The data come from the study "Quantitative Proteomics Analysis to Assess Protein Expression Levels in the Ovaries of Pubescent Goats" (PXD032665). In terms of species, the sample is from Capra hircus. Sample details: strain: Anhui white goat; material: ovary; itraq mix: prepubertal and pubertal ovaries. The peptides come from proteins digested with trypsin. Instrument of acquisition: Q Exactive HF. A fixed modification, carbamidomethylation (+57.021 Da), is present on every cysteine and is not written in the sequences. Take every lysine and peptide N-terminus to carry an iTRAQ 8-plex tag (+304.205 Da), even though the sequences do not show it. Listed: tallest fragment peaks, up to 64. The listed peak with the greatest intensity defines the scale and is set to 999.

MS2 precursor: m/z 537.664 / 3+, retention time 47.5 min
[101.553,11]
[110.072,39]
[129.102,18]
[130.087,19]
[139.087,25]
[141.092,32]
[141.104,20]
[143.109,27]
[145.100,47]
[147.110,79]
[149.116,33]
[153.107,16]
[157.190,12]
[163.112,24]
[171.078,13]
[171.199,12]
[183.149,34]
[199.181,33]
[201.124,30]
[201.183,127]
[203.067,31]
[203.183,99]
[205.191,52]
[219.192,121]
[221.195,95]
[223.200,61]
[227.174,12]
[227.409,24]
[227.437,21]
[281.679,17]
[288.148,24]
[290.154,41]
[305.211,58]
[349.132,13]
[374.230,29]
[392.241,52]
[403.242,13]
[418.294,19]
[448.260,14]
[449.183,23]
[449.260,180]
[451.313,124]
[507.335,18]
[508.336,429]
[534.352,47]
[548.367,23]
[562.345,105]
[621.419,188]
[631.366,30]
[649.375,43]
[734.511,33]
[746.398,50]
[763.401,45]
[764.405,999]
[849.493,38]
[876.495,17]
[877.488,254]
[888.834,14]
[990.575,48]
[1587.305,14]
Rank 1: SGLSDIILGK [0.99]
Elemental formula: C58[13C]14H127N17[15N]2O21
Monoisotopic mass: 1609.9864 Da
Precursor neutral mass: 1609.970 Da
Peak identities: 764.405 -> b5; 508.336 -> y2; 877.488 -> b6; 621.419 -> y3; 449.260 -> b2; 451.313 -> y1; 562.345 -> b3; 305.211 -> whole tag; 392.241 -> b1; 746.398 -> b5-18; 990.575 -> b7; 534.352 -> a3; 649.375 -> b4; 849.493 -> a6; 199.181 -> II-28 internal; 734.511 -> y4; 203.067 -> SD internal; 631.366 -> b4-18; 227.174 -> II internal